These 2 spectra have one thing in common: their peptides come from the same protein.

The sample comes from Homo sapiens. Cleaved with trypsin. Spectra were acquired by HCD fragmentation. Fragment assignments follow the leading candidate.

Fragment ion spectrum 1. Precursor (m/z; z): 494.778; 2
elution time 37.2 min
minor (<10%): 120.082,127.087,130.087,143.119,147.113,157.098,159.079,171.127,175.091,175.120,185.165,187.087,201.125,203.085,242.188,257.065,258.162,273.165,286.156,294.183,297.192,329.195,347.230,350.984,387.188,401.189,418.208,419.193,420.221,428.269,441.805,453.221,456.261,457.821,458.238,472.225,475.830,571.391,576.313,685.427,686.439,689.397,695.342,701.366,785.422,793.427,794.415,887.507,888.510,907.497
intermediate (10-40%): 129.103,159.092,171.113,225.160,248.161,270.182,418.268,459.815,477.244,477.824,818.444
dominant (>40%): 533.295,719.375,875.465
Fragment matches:
* 147.113 = y1 +K
* 248.161 = y2 +T
* 347.230 = y3 +V
* 418.268 = y4 +A
* 533.295 = y5 +N(deam)
* 719.375 = y6 +W
* 818.444 = y7 +V
* 875.465 = y8 +G
* 171.113 = b2 +IG
* 270.182 = b3 +V
* 456.261 = b4 +W
* 129.103 = y1-H2O
* 130.087 = y1-NH3
* 201.125 = y4-NH3++
* 701.366 = y6-H2O
* 143.119 = a2
* 242.188 = a3
* 428.269 = a4
* 157.098 = internal GV
* 258.162 = internal VW-CO
* 286.156 = internal VW
* 387.188 = internal N(deam)AVT
* 159.092 = immonium W
Match: IGVWN(deam)AVTK
Probability: 99%

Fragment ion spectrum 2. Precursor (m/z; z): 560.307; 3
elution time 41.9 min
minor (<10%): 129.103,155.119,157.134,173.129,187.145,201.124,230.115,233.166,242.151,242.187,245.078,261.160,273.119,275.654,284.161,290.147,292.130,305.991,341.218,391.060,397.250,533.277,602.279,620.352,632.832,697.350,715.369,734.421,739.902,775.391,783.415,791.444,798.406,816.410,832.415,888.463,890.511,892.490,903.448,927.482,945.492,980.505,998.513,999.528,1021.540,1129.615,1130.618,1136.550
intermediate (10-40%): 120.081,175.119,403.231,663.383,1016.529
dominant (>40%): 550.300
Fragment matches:
* 175.119 = y1 +R
* 290.147 = y2 +D
* 403.231 = y3 +I
* 550.300 = y4 +F
* 275.654 = y4++
* 663.383 = y5 +I
* 734.421 = y6 +A
* 791.444 = y7 +G
* 892.490 = y8 +T
* 1021.540 = y9 +E
* 632.832 = y11++ +KD
* 739.902 = y13++ +TL
* 783.415 = y14++ +S
* 201.124 = b2 +IS
* 888.463 = b8
* 945.492 = b9 +G
* 1016.529 = b10 +A
* 1129.615 = b11 +I
* 273.119 = y2-NH3
* 533.277 = y4-NH3
* 284.161 = b3-H2O
* 397.250 = b4-H2O
* 927.482 = b9-H2O
* 998.513 = b10-H2O
* 173.129 = a2
* 230.115 = internal TGA
* 233.166 = internal IF-CO
* 242.151 = internal GAI
* 242.187 = internal LK
* 245.078 = internal DE
* 261.160 = internal IF
* 120.081 = immonium F
* 1130.618 = b11 M+1
Match: ISTLKDETGAIFIDR
Probability: 99%

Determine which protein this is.
SH3KBP1-binding protein 1 (SHKBP1, Q8TBC3).

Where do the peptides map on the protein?
ISTLKDETGAIFIDR (53-67), IGVWNAVTK (309-317).

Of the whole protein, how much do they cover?
Out of 707 residues, 24; that is 3%.